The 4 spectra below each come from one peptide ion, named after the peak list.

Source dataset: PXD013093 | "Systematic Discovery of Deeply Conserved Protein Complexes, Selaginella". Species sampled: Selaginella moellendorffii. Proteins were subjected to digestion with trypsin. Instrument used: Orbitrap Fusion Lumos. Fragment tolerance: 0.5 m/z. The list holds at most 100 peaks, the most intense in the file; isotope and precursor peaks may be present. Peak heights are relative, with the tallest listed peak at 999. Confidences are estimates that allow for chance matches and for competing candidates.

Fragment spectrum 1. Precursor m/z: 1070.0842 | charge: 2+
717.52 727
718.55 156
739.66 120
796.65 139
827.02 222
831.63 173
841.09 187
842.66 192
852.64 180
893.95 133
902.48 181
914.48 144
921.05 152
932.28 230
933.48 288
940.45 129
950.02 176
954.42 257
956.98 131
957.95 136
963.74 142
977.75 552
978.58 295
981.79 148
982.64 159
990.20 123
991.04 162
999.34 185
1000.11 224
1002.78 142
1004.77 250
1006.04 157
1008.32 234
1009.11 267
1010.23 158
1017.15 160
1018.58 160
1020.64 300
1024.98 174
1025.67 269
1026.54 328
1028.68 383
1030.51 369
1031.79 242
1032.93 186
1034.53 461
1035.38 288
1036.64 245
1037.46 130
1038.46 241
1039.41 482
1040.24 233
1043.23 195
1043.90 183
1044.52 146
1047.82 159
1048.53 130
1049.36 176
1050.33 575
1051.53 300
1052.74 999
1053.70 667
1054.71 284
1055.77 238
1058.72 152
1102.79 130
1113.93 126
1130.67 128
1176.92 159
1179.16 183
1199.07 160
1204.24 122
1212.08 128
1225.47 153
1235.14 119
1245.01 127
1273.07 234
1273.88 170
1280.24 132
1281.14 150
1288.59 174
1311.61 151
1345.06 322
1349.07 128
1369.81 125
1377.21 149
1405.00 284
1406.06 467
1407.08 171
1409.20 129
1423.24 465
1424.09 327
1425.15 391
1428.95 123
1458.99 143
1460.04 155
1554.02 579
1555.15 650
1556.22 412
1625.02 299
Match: ADGTLKPIAIELSLPPDSSSK
Posterior probability: 90%
Bond coverage: 4 of 20
Peak labels: y7 = 717.52, y15 iso1 = 1555.15, y15 = 1554.02, y10 = 1030.51, b14-H2O = 1405.00, y7 iso1 = 718.55, b10-NH3 = 963.74, b8 = 796.65

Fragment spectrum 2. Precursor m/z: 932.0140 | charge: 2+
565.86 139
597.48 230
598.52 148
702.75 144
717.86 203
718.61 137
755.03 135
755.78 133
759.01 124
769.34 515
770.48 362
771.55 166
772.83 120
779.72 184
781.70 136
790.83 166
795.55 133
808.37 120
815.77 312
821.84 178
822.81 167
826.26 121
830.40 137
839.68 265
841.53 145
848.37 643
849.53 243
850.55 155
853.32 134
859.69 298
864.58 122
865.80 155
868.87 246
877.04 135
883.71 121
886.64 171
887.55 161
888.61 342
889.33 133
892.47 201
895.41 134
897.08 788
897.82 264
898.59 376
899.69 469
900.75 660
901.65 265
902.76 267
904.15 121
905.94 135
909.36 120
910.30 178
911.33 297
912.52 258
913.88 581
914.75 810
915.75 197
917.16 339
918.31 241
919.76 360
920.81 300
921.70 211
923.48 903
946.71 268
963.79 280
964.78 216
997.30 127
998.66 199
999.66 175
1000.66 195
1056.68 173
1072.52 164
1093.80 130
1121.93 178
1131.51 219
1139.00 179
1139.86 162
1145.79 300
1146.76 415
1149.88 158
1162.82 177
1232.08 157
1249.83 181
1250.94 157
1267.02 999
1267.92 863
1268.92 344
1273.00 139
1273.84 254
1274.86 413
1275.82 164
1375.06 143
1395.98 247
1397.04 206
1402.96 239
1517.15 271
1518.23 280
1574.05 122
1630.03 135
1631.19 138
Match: APWLEPLRGPNGLDLSK
Posterior probability: 95%
Bond coverage: 7 of 16
Peak labels: y12 = 1267.02, p-H2O++ = 923.48, y12 iso1 = 1267.92, y9 = 900.75, y15++ = 848.37, b15++ = 815.77, b14 iso1 = 1518.23, b8 = 963.79, b14 = 1517.15, b8-NH3 = 946.71, y9 iso1 = 901.65, y13 = 1395.98, b5 = 597.48, b8 iso1 = 964.78, y13 iso1 = 1397.04, a7 = 779.72, y10 = 1056.68, b15 iso1 = 1631.19, b15 = 1630.03

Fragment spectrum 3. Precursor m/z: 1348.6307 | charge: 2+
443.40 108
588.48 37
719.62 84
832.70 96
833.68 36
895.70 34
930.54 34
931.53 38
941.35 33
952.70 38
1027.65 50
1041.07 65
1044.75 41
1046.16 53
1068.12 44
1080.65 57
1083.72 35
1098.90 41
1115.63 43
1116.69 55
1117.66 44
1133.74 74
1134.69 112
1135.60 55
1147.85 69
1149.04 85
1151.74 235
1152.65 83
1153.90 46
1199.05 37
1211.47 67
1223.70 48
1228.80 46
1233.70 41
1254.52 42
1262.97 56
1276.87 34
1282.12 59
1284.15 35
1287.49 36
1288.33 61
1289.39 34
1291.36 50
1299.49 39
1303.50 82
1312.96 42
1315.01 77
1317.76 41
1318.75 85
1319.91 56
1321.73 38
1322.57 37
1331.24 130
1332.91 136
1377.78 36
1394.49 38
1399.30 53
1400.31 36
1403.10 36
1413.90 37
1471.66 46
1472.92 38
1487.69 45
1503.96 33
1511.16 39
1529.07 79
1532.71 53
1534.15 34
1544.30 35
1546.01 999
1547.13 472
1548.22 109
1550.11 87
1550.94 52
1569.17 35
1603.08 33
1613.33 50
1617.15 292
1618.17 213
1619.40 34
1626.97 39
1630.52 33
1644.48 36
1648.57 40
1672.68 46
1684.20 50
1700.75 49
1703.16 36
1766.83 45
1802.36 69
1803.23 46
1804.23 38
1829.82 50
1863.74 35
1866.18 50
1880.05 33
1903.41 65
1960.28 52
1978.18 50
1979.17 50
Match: WNFDGSSTGQAPGEDSEVILYPQAK
Posterior probability: 99%
Bond coverage: 9 of 24
Peak labels: y14 = 1546.01, y14 iso1 = 1547.13, y15 = 1617.15, b11 = 1151.74, y15 iso1 = 1618.17, b11-NH3 = 1134.69, y4 = 443.40, y7 = 832.70, b15 = 1550.11, y6 = 719.62, b11 iso1 = 1152.65, y14-NH3 = 1529.07, b11-H2O = 1133.74, y10 = 1147.85, b10 = 1080.65, y11 = 1262.97, b11-NH3 iso1 = 1135.60, b15 iso1 = 1550.94, b19 = 1978.18, b19 iso1 = 1979.17, b9 = 952.70, y5-H2O = 588.48, y7 iso1 = 833.68, b8 = 895.70

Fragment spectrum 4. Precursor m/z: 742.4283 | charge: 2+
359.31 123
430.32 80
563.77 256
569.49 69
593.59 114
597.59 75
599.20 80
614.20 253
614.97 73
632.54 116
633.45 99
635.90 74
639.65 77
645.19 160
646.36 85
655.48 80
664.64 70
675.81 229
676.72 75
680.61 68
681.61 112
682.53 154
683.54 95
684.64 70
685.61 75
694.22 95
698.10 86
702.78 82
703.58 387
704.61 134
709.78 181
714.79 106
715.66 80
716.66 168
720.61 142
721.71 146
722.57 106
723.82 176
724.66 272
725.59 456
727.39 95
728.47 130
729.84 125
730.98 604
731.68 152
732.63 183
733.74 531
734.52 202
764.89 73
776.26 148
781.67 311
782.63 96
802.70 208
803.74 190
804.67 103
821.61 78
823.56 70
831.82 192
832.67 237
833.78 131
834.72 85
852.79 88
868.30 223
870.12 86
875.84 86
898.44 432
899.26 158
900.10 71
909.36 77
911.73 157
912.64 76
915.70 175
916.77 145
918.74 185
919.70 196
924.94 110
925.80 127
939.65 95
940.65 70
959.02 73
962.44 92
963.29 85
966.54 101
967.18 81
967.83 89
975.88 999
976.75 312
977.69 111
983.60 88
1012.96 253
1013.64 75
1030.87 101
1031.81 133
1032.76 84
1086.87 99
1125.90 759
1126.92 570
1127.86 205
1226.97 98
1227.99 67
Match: TGVTPILVATDVAAR
Posterior probability: 90%
Bond coverage: 6 of 14
Peak labels: y11 = 1125.90, y11 iso1 = 1126.92, p-H2O++ = 733.74, y7 = 703.58, b8 = 781.67, y12++ = 614.20, y8 = 802.70, y9 = 915.70, b7 = 682.53, y7 iso1 = 704.61, b4 = 359.31, y6 = 632.54, y12 = 1226.97, b8 iso1 = 782.63, b9 = 852.79, y7-H2O = 685.61, b7-H2O = 664.64, b6 = 569.49, y12 iso1 = 1227.99